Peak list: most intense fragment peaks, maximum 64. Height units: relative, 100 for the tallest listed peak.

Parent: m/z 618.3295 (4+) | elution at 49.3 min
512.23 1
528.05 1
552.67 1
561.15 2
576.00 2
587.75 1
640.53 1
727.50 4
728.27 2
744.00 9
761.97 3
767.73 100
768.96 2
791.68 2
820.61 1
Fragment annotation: 727.50 (y12++) | 791.68 (y13++) | 744.00 (y20+++) | 767.73 (y21+++)
Match: AVAGSHPVAVQC(+71.04)QEAQLVVTVHR [0.35]

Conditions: Species of origin: Gallus gallus. Recorded for this sample: strain: Lohmann Tradition laying hens; material: egg vitelline membrane; time: 28 days storage; treatment: storage at 4 °C. Peptides were produced with trypsin as the protease. Source instrument: LTQ Orbitrap Velos. Fragment m/z values are accurate only to about 0.5.